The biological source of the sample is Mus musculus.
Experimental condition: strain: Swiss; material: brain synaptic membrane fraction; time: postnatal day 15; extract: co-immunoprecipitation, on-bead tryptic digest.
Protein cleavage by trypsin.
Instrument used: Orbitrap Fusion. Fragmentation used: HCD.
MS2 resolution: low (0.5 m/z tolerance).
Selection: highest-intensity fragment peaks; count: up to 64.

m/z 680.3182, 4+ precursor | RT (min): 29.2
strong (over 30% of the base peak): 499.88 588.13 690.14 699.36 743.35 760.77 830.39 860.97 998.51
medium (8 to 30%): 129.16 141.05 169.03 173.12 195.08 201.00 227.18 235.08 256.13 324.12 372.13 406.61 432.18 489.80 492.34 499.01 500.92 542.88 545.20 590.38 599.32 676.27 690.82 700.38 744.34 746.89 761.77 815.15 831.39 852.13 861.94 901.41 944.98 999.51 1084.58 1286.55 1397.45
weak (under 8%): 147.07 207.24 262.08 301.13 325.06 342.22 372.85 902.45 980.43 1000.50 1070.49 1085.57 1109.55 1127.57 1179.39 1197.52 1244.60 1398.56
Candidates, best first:
  AEPHSEDDSRDASPPEPASPTIGLDK [99%]
Modified residues: none
Chemical formula: C113H176N32O46
Calculated monoisotopic mass: 2717.2416 Da
Precursor error: +0.8 ppm
Share of listed intensity explained: 57%
Bonds covered: 12 of 25
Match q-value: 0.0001
Protein match: Sterile alpha motif domain-containing protein 14 (Samd14, Q8K070)
Residues: 161-186
Protein's organism: Mus musculus
Marked peaks: 699.36 b13 2+ | 860.97 b16 2+ | 499.88 y10 2+ | 998.51 y10 | 830.39 y8 | 743.35 y7 | 690.14 y20 3+ or b13-H2O 2+ | 999.51 y10 isotope | 744.34 y7 isotope | 901.41 y9 | 831.39 y8 isotope | 372.13 y7 2+ | 432.18 y4 | 1397.45 b13 | 1286.55 b25 2+ | 499.01 b14 3+ | 129.16 y1-H2O | 545.20 y5 | 201.00 b2 | 944.98 b18 2+ | 173.12 a2 | 902.45 y9 isotope | 262.08 y2 | 147.07 y1 | 980.43 y10-H2O | 1109.55 y11-H2O | 1398.56 b13 isotope | 1127.57 y11